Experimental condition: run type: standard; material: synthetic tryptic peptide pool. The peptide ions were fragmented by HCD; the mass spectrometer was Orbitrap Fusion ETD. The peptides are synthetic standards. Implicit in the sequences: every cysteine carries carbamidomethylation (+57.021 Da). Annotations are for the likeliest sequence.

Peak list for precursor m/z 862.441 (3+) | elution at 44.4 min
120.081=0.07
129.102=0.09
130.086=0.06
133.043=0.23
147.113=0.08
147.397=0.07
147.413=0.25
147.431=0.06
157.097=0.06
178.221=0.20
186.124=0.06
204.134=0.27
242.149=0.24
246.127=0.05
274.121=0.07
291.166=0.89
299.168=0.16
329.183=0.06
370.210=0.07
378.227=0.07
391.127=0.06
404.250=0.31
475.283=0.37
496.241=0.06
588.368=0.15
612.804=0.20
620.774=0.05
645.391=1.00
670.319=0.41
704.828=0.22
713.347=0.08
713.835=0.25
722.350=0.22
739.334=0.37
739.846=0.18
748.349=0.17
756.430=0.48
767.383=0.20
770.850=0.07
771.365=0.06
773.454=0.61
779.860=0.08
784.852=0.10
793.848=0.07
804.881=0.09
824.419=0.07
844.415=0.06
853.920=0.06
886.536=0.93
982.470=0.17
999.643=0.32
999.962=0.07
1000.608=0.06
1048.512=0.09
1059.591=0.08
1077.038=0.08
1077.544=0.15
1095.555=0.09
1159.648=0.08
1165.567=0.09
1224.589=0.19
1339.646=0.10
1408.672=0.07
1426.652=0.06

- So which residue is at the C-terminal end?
  The residue is lysine (K).

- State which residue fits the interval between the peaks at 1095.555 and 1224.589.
  The gap comes to 129.034. The residue that fits is glutamate (E), residue mass 129.043.

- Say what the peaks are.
  - y1, 147.113
- y2, 204.134
- y3, 291.166
- y4, 404.250
- y5, 475.283
- y6, 588.368
- y7, 645.391
- y8, 773.454
- y9, 886.536
- y11, 1159.648
- y22++, 1165.567
- b2, 157.097
- b7, 767.383
- b8, 824.419
- b10, 982.470
- b11, 1095.555
- b12, 1224.589
- b12++, 612.804
- b13, 1339.646
- b13++, 670.319
- b14, 1426.652
- b14++, 713.835
- b15++, 793.848
- y1-NH3, 130.086
- y2-H2O, 186.124
- y8-NH3, 756.430
- y8-H2O++, 378.227
- y21-NH3++, 1077.038
- b11-H2O, 1077.544
- b14-H2O, 1408.672
- b14-H2O++, 704.828
- b15-H2O++, 784.852
- a2, 129.102
- internal LQ, 242.149
- internal CL-CO, 246.127
- internal CL, 274.121
- internal LQG, 299.168
- internal GGTL, 329.183
- internal QGLA, 370.210
- imm(C(cam)), 133.043

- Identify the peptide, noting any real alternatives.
  VGVCTLHGGTLEDSCLLQGLAISGK 0.99

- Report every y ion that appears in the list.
  y1, y2, y3, y4, y5, y6, y7, y8, y9, y11 and y22.

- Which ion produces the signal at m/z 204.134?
  m/z 204.134: y2, the last 2 residues (GK), charge 1+.